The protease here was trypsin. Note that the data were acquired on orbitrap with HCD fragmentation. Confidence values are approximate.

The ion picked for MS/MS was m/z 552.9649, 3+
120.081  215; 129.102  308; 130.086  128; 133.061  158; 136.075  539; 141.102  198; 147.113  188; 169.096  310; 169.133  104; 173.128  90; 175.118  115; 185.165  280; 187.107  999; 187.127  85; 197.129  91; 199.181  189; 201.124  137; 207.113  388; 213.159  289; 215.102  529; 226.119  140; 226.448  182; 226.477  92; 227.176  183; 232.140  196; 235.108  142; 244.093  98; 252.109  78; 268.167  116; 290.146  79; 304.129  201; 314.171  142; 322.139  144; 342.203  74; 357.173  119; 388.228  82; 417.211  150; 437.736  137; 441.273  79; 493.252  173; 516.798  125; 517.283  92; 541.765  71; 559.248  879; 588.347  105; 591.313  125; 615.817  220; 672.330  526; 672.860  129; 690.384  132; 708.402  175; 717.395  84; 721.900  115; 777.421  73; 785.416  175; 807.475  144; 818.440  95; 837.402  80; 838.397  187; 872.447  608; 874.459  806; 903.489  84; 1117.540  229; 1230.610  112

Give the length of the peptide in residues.
A total of 15 residues.

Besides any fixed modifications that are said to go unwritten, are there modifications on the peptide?
No, nothing to report.

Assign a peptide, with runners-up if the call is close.
1. DVVLLDQPSVSDNKK	0.99

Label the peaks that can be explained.
187.11	a2+
874.46	y8+
215.10	b2+
129.10	y1-H2O+
1117.54	y10+
615.82	y11++
147.11	y1+
493.25	y9-NH3++
314.17	b3+
437.74	y8++
690.38	y6+
130.09	y1-NH3+
591.31	y5+
721.90	y13++
1230.61	y11+
441.27	VLLD internal
342.20	LLD internal
777.42	y7+
Likely co-fragmented peptide: AYSILPDDGR (2+), giving y1+ 175.12, y2+ 232.14, b2+ 235.11, b3+ 322.14, y5+ 559.25, y6+ 672.33, y7+ 785.42, y8+ 872.45